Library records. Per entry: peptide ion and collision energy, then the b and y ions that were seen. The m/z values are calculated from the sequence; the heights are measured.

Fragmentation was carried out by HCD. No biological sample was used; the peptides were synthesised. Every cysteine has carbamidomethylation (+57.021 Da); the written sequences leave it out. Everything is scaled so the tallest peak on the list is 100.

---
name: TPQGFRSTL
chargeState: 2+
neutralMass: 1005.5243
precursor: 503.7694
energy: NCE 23
ions:
  132.10: 4  # y1
  199.11: 14  # b2
  233.15: 1  # y2
  327.17: 3  # b3
  384.19: 3  # b4
  387.70: 2  # b7^2
  404.72: 24  # y7^2
  438.22: 13  # b8^2
  453.25: 100  # y8^2
  476.28: 4  # y4
  531.26: 2  # b5
  623.35: 5  # y5
  680.37: 33  # y6
  687.36: 1  # b6
  774.39: 1  # b7
  808.43: 28  # y7
  875.44: 2  # b8
  905.48: 2  # y8

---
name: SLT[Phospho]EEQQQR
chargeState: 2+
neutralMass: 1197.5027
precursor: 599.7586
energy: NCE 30
ions:
  175.12: 24  # y1
  201.12: 40  # b2
  303.18: 28  # y2
  344.67: 4  # y5^2
  382.14: 13  # b3
  431.24: 43  # y3
  559.29: 70  # y4
  688.34: 100  # y5
  817.38: 58  # y6
  998.39: 23  # y7

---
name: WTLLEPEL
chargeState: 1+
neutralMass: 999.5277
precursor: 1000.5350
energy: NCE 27
ions:
  261.14: 6  # y2
  288.13: 9  # b2
  358.20: 100  # y3
  401.22: 27  # b3
  487.24: 17  # y4
  514.30: 24  # b4
  643.34: 80  # b5
  740.40: 6  # b6
  869.44: 5  # b7

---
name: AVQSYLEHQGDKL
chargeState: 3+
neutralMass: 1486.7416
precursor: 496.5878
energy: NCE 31
ions:
  132.10: 38  # y1
  171.11: 96  # b2
  260.20: 28  # y2
  299.17: 15  # b3
  349.19: 13  # y6^2
  375.22: 6  # y3
  386.20: 4  # b4
  413.71: 23  # y7^2
  432.25: 21  # y4
  470.25: 45  # y8^2
  551.78: 32  # y9^2
  560.30: 21  # y5
  595.30: 100  # y10^2
  659.33: 45  # y11^2
  697.36: 38  # y6
  708.86: 4  # y12^2
  826.41: 34  # y7
  939.49: 28  # y8
  1102.55: 13  # y9
  1189.58: 8  # y10

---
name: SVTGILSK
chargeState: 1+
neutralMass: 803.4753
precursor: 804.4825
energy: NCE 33
ions:
  147.11: 21  # y1
  187.11: 24  # b2
  234.14: 53  # y2
  288.16: 10  # b3
  345.18: 84  # b4
  347.23: 100  # y3
  458.26: 53  # b5
  460.31: 14  # y4
  517.33: 32  # y5
  571.34: 14  # b6
  618.38: 61  # y6
  658.38: 5  # b7

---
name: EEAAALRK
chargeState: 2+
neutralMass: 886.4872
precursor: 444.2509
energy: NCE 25
ions:
  147.11: 22  # y1
  259.09: 25  # b2
  315.21: 55  # y6^2
  330.13: 18  # b3
  416.30: 26  # y3
  487.34: 86  # y4
  558.37: 64  # y5
  629.41: 100  # y6

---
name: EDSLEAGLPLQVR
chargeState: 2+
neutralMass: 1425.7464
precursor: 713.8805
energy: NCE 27
ions:
  175.12: 4  # y1
  245.08: 5  # b2
  274.19: 5  # y2
  332.11: 16  # b3
  402.25: 4  # y3
  445.19: 7  # b4
  515.33: 2  # y4
  574.24: 8  # b5
  612.38: 100  # y5
  645.27: 5  # b6
  702.29: 6  # b7
  725.47: 12  # y6
  782.49: 63  # y7
  815.38: 5  # b8
  853.53: 54  # y8
  982.57: 31  # y9
  1095.65: 4  # y10
  1182.68: 2  # y11

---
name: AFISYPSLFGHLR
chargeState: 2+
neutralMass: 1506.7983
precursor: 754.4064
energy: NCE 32
ions:
  175.12: 4  # y1
  219.11: 27  # b2
  332.20: 6  # b3
  419.23: 5  # b4
  463.76: 15  # y8^2
  482.28: 4  # y4
  545.30: 6  # y9^2
  629.35: 6  # y5
  742.44: 3  # y6
  829.47: 8  # y7
  926.52: 100  # y8
  1089.58: 15  # y9
  1176.62: 34  # y10
  1289.70: 7  # y11

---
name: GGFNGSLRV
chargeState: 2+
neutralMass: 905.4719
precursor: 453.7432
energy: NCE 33
ions:
  115.05: 5  # b2
  118.09: 2  # y1
  262.12: 19  # b3
  274.19: 10  # y2
  376.16: 1  # b4
  387.27: 16  # y3
  474.30: 19  # y4
  531.32: 86  # y5
  645.37: 100  # y6
  792.44: 5  # y7

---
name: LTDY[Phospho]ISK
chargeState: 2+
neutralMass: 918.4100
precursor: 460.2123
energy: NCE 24
ions:
  147.11: 14  # y1
  215.14: 32  # b2
  234.14: 7  # y2
  330.17: 2  # b3
  347.23: 9  # y3
  403.67: 13  # y6^2
  573.20: 2  # b4
  590.26: 8  # y4
  705.29: 100  # y5
  806.33: 99  # y6

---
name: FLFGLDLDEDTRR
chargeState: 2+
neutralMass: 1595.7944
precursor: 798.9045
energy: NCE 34
ions:
  175.12: 84  # y1
  261.16: 100  # b2
  408.23: 8  # b3
  432.27: 63  # y3
  452.73: 96  # y7^2
  465.25: 19  # b4
  510.24: 14  # y8^2
  547.29: 17  # y4
  566.78: 10  # y9^2
  595.29: 38  # y10^2
  668.83: 90  # y11^2
  676.34: 45  # y5
  693.36: 11  # b6
  725.37: 40  # y12^2
  791.36: 7  # y6
  904.45: 26  # y7
  921.47: 6  # b8
  1019.48: 15  # y8
  1165.54: 8  # b10
  1336.65: 13  # y11
  1422.69: 7  # b12

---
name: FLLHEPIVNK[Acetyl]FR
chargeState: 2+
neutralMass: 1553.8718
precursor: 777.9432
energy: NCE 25
ions:
  175.12: 2  # y1
  261.16: 11  # b2
  374.24: 2  # b3
  511.30: 18  # b4
  591.32: 51  # y9^2
  606.34: 5  # y4
  640.35: 61  # b5
  647.87: 37  # y10^2
  704.41: 5  # y11^2
  705.40: 1  # y5
  915.54: 100  # y7
  949.55: 1  # b8
  1044.58: 35  # y8
  1181.64: 16  # y9
  1294.73: 2  # y10